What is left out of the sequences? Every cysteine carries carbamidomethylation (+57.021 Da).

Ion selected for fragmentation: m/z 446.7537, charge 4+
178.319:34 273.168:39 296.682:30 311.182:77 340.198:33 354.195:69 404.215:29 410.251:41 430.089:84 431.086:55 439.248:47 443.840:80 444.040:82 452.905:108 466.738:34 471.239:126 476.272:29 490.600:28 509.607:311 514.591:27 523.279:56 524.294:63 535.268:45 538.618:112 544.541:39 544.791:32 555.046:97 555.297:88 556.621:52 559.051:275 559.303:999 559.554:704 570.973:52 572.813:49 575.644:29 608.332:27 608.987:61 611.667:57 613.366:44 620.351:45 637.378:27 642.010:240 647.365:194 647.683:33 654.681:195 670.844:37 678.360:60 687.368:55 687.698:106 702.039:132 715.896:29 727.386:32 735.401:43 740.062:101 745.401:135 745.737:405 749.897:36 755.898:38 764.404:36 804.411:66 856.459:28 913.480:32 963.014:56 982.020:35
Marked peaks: 466.738: y8++; 523.279: y9++; 572.813: y10++; 608.332: y11++; 613.366: c11++; 735.401: c13++; 749.897: z14++
What it could be: {"LRGEIAVLDIQDEKGK": 0.90}
Theoretical neutral mass: 1782.9840 Da | Precursor error: +1.0 ppm | Share of listed intensity explained: 4%

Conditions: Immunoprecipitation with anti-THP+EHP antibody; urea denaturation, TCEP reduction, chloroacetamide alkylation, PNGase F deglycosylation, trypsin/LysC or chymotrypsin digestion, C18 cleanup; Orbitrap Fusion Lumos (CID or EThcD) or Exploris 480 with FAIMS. Sample conditions: organism: Homo sapiens; method: Orbitrap Fusion Lumos, trypsin digest, EThcD. The sample was digested using trypsin. The spectra were recorded with EThcD fragmentation.